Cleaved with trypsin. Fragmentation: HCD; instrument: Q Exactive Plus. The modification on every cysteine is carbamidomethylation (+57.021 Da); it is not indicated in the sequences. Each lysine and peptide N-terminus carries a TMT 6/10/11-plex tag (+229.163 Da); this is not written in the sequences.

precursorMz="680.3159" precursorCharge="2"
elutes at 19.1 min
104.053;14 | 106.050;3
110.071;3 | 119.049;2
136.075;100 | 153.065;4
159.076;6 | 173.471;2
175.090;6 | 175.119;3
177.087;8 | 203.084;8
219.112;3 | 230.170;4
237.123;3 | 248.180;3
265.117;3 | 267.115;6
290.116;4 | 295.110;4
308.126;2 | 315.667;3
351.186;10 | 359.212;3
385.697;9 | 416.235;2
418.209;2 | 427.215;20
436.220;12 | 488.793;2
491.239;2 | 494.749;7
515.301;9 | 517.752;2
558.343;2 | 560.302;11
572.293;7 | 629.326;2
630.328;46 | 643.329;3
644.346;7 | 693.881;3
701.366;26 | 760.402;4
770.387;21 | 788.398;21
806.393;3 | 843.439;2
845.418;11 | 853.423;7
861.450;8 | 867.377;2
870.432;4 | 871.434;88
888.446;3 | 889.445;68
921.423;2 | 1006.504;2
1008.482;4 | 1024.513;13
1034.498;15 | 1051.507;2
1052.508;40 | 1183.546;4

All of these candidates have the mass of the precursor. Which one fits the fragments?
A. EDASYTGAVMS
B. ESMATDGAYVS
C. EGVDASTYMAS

Option C. How many b and y ions does each candidate match? 2 for A, 3 for B and 12 for C.

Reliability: 0.99
Matched peaks: y1 +S = 106.05; y2 +A = 177.09; y3 +M = 308.13; b1 +E = 359.21; b2 +G = 416.24; b3 +V = 515.30; b4 +D = 630.33; b5 +A = 701.37; b6 +S = 788.40; b7 +T = 889.45; b8 +Y = 1052.51; b9 +M = 1183.55; y2-H2O = 159.08; y3-H2O = 290.12; b6-H2O = 770.39; b7-H2O = 871.43; b8-H2O = 1034.50; a6 = 760.40; a7 = 861.45; a8 = 1024.51; MA-CO internal = 175.09; MA internal = 203.08; TY-CO internal = 237.12; TY internal = 265.12; YM-CO internal = 267.12; YM internal = 295.11; M immonium = 104.05; Y immonium = 136.08; cleaved tag = 230.17